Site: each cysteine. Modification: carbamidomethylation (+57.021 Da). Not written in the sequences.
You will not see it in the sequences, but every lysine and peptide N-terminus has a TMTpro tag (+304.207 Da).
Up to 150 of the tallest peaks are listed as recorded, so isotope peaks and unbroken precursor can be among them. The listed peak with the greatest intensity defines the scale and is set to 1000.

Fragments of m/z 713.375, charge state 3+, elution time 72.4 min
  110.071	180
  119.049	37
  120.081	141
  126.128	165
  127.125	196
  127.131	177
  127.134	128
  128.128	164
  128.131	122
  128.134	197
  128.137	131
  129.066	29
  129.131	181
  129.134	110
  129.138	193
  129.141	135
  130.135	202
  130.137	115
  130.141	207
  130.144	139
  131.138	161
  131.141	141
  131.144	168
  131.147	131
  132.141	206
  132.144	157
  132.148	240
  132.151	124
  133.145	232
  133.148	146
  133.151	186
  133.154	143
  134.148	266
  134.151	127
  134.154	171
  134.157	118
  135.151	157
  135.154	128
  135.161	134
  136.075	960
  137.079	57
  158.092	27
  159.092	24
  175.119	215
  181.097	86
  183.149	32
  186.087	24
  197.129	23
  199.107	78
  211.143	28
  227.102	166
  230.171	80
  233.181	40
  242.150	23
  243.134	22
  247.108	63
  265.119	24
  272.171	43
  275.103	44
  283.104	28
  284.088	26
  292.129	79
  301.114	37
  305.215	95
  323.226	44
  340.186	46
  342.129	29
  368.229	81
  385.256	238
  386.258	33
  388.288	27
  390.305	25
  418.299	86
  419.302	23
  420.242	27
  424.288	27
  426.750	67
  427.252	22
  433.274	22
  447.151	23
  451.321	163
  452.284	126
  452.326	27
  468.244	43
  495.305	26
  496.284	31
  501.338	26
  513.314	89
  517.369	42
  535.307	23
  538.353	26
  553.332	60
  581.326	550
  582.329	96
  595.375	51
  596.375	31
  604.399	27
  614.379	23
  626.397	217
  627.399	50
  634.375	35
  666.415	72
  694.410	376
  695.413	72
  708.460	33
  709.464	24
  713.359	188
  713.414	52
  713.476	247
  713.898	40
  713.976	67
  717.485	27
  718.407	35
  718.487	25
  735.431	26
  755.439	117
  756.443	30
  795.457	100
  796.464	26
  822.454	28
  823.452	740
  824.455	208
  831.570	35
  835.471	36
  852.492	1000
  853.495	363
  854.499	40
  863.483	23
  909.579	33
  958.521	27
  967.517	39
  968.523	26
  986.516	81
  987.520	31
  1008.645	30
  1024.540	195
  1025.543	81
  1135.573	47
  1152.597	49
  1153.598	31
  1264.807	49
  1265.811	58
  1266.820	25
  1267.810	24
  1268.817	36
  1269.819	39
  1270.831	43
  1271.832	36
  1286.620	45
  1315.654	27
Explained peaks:
120.081 F immonium
126.128 reporter ion
127.125 reporter ion
127.131 reporter ion
127.134 reporter ion
128.128 reporter ion
128.131 reporter ion
128.134 reporter ion
128.137 reporter ion
129.131 reporter ion
129.134 reporter ion
129.138 reporter ion
129.141 reporter ion
130.135 reporter ion
130.137 reporter ion
130.141 reporter ion
130.144 reporter ion
131.138 reporter ion
131.141 reporter ion
131.144 reporter ion
131.147 reporter ion
132.141 reporter ion
132.144 reporter ion
132.148 reporter ion
132.151 reporter ion
133.145 reporter ion
133.148 reporter ion
133.151 reporter ion
133.154 reporter ion
134.148 reporter ion
134.151 reporter ion
134.154 reporter ion
134.157 reporter ion
135.151 reporter ion
135.154 reporter ion
135.161 reporter ion
136.075 Y immonium
137.079 Y immonium 13C
158.092 y1-NH3
175.119 y1
183.149 PI-CO internal
186.087 QG internal
199.107 PE-CO internal
211.143 PI internal
227.102 PE internal
242.150 LQ internal
243.134 EI internal
292.129 YQ internal
301.114 QGD internal
305.215 tag ion
340.186 PEL internal
342.129 DPE internal
368.229 y3-NH3
385.256 y3
386.258 y3 13C
424.288 a1
426.750 y7²⁺
427.252 y7²⁺ 13C
452.284 b1
468.244 PELQ internal
495.305 y4-H2O
496.284 y4-NH3
513.314 y4
553.332 a2
581.326 b2
582.329 b2 13C
626.397 y5
627.399 y5 13C
666.415 a3
694.410 b3
695.413 b3 13C
755.439 y6
756.443 y6 13C
795.457 a4
796.464 a4 13C
823.452 b4
824.455 b4 13C
835.471 y7-NH3
852.492 y7
853.495 y7 13C
854.499 y7 13C2
958.521 a5
967.517 y8
968.523 y8 13C
986.516 b5
987.520 b5 13C
1024.540 y9
1025.543 y9 13C
1135.573 y10-NH3
1152.597 y10
1153.598 y10 13C
1286.620 b8
1315.654 y11
Best match: FEIEYQGDPELQPIR (confidence 99%)
Modifications: only the fixed ones
Theoretical neutral mass: 2137.1016 Da
Share of listed intensity explained: 83%
Bonds covered: 13 of 14
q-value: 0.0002
Taxon: Homo sapiens
Measured neutral mass: 2137.103 Da
Order not fixed by the main ion series: P13-I14

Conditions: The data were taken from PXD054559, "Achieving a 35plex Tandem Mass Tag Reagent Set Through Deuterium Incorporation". Sampled organism(s): Homo sapiens. Experimental condition: material: cells. Protease used: trypsin. Fragmentation by HCD.